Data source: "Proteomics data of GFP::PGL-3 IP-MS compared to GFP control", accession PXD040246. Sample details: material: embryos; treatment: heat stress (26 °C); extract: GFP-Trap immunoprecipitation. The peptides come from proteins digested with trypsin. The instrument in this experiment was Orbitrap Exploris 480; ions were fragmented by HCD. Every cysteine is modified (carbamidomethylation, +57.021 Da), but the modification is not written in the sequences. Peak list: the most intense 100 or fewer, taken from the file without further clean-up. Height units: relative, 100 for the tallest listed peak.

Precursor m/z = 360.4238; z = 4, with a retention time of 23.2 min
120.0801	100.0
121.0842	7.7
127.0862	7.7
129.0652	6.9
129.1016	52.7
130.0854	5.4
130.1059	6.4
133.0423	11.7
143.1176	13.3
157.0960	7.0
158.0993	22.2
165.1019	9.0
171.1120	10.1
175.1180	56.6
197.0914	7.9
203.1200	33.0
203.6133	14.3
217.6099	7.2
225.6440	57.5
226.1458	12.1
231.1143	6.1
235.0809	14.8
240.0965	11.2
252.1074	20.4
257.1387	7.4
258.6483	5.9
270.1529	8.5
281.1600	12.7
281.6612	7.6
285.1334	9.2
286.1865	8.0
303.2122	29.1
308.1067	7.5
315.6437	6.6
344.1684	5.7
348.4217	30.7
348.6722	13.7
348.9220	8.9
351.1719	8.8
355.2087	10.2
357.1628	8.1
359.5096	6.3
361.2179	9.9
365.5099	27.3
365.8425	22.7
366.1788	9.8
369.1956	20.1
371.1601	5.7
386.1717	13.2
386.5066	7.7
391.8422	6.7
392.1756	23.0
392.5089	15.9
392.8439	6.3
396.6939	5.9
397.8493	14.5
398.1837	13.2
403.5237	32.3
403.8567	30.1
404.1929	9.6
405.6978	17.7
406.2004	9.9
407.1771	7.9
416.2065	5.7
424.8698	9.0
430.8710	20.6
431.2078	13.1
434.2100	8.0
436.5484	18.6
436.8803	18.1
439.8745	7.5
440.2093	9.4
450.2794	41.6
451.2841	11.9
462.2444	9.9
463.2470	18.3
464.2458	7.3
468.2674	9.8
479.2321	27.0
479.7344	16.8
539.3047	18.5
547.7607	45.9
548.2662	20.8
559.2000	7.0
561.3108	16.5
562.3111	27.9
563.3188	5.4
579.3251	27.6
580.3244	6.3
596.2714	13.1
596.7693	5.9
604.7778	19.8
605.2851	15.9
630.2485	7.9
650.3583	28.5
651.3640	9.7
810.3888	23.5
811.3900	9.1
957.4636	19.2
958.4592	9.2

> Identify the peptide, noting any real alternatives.
MVNHFCAEFKR
Reliability: 0.99

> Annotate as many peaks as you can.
[(120.08, "imm F"), (225.64, "y3^2"), (175.12, "y1"), (547.76, "y8^2"), (450.28, "y3"), (203.12, "a2"), (403.52, "y9^3"), (403.86, "y9^3+i"), (303.21, "y2"), (650.36, "y5"), (579.33, "y4"), (365.51, "y8^3"), (479.23, "y7^2"), (810.39, "y6"), (365.84, "y8^3+i"), (548.27, "y8^2+i"), (252.11, "int(NH)"), (604.78, "y9^2"), (957.46, "y7"), (436.55, "y10^3"), (436.88, "y10^3+i"), (405.70, "y6^2"), (479.73, "y7^2+i"), (561.31, "y4-18"), (605.29, "y9^2+i"), (596.27, "y9-17^2"), (281.16, "y4-18^2"), (226.15, "y3^2+i"), (451.28, "y3+i"), (133.04, "imm C(cam)"), (406.20, "y6^2+i"), (366.18, "y8^3+2i"), (651.36, "y5+i"), (404.19, "y9^3+2i"), (285.13, "int(HF)"), (958.46, "y7+i"), (811.39, "y6+i"), (286.19, "y2-17"), (121.08, "imm F+i"), (281.66, "y4-18^2+i"), (308.11, "int(FC)"), (257.14, "int(HF-28)"), (580.32, "y4+i"), (231.11, "b2"), (396.69, "y6-18^2"), (596.77, "y9-17^2+i")]

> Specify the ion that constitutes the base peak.
m/z 120.0801, ion imm F, the immonium ion of phenylalanine.

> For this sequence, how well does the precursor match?
The m/z calculates to 360.4234, so the error is +1.1 ppm.

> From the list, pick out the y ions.
y1, y2, y3, y4, y5, y6, y7, y8, y9 and y10.